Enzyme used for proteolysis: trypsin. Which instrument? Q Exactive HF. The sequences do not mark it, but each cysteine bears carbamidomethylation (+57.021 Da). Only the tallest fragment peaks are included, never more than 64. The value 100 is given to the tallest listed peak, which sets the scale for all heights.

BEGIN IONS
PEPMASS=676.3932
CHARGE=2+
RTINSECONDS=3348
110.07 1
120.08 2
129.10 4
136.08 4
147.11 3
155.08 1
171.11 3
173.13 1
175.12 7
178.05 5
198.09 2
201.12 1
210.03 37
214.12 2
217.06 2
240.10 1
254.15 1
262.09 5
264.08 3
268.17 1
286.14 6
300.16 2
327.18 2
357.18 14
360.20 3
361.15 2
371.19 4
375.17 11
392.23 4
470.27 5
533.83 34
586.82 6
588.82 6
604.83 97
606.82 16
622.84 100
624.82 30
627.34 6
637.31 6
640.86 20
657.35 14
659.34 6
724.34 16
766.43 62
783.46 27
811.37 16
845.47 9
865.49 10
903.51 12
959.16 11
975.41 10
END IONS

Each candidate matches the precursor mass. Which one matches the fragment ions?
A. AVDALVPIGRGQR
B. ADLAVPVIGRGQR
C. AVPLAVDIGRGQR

Select A (AVDALVPIGRGQR).

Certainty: very strong
Explained peaks: b2 (171.11), y1 (175.12), internal-PIG (268.17), b3 (286.14), internal-DAL (300.16), b4 (357.18), y3 (360.20), y7++ (392.23), b5 (470.27), y10++ (533.83), y7-NH3 (766.43), y7 (783.46), y8-NH3 (865.49)